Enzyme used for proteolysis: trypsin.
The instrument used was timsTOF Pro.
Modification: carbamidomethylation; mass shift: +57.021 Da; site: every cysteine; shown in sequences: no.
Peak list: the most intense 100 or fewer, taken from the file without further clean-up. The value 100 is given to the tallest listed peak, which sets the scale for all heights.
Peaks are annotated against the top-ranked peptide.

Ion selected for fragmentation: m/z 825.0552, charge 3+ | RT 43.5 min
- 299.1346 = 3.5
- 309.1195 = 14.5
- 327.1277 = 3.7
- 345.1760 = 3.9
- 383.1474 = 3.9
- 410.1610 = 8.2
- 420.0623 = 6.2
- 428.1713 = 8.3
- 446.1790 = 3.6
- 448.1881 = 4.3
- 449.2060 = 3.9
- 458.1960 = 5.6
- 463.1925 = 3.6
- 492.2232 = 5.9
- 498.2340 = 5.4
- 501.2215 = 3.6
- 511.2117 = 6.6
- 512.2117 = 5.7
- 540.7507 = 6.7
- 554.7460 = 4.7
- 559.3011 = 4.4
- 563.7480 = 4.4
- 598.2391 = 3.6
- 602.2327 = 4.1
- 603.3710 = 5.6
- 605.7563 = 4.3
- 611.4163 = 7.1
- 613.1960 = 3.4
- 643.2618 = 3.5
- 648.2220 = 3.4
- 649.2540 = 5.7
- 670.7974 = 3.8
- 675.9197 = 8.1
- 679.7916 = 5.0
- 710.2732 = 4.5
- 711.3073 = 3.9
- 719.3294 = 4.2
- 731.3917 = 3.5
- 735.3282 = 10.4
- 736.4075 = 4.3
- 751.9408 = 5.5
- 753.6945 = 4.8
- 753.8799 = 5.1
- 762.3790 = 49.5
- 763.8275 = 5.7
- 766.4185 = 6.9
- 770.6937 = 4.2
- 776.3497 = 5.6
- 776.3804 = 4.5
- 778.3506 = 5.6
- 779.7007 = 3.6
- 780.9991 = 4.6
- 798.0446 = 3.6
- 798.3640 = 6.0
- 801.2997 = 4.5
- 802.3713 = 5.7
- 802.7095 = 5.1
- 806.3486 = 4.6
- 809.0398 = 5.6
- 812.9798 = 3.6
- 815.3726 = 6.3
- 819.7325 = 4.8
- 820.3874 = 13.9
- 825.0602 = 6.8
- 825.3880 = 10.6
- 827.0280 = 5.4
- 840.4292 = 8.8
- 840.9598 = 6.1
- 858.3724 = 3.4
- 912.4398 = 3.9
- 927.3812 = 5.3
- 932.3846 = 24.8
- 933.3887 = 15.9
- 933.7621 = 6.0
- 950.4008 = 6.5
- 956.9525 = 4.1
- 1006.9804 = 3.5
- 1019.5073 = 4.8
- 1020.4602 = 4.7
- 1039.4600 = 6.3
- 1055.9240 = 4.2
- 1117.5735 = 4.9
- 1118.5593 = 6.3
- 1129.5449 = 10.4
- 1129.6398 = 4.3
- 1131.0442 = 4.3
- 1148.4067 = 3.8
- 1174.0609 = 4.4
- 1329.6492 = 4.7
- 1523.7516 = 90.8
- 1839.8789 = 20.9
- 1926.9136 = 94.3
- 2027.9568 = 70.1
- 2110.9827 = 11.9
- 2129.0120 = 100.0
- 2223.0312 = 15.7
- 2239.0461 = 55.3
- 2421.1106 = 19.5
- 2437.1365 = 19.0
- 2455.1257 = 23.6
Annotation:
- 327.1277: b3-H2O
- 428.1713: b4-H2O
- 501.2215: internal SCRP
- 563.7480: b10-H2O^2
- 603.3710: y5
- 719.3294: b13-H2O^2
- 762.3790: y14^2
- 776.3497: b14-H2O^2
- 840.4292: y15^2
- 927.3812: b17-NH3^2
- 932.3846: b8-H2O
- 933.3887: b8-H2O iso1
- 950.4008: b8
- 1117.5735: y10
- 1329.6492: y12
- 1523.7516: y14
- 1839.8789: y16
- 1926.9136: y17
- 2027.9568: y18
- 2110.9827: y19-H2O
- 2129.0120: y19
- 2239.0461: y20-H2O
Sequence: ESQTTSCRPPPDVNDADTIELK (prob. 90%)
PTMs: only the fixed ones
Chemical formula: C101H165N29O41S
Calculated monoisotopic mass: 2472.1438 Da
Matched intensity: 56%
Backbone bonds with an ion: 9 of 21
Observed mass: 2472.144 Da
Residues the ladder does not order: E1-Q3, P11-D12, V13-D17, T18-K22